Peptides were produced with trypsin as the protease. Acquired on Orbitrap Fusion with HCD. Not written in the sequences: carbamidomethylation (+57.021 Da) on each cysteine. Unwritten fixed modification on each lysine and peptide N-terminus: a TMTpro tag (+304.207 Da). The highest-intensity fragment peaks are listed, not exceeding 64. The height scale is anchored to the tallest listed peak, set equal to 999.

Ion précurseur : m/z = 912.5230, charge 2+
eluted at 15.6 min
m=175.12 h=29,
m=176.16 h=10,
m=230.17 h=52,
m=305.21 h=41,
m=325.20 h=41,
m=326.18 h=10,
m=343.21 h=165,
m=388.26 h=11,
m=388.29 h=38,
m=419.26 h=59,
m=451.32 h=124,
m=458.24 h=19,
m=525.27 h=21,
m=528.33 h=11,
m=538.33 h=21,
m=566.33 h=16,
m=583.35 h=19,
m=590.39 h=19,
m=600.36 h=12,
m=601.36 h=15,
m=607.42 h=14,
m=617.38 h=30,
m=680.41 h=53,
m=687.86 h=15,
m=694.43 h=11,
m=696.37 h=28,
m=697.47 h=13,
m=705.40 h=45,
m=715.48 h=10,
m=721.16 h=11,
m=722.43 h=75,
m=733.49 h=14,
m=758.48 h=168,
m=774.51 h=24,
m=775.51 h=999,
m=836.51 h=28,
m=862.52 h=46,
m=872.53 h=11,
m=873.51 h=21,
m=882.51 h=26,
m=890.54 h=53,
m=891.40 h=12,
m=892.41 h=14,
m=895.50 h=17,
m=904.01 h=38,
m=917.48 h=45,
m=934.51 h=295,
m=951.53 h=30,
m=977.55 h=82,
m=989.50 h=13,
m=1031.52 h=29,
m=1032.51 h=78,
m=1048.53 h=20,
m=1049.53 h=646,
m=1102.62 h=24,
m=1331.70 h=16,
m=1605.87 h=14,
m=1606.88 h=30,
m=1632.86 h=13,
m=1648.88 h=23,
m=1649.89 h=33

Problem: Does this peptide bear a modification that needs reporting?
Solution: No, none.

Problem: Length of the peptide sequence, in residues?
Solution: The peptide has 10 residues.

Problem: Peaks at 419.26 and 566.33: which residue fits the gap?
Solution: Here the gap is 147.07, a match for phenylalanine (F) with its residue mass of 147.07.

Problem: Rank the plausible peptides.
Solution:
* NFRPDDPARK, very high, 99%

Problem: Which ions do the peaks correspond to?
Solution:
y1 451.32
y2 607.42
y4 775.51
y5 890.54
y7 1102.62
b1 419.26
b2 566.33
b3 722.43
b5 934.51
b6 1049.53
b6^2+ 525.27
y2-17 590.39
y4-17 758.48
y5-18 872.53
y5-17 873.51
b3-17 705.40
b5-17 917.48
b6-18 1031.52
b6-17 1032.51
a2 538.33
a3 694.43
parent-17^2+ 904.01
PAR internal 325.20
intact tag 305.21

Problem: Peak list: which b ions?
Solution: b1, b2, b3, b5 and b6.

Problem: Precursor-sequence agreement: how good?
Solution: Error +0.8 ppm vs. calculated m/z 912.5222.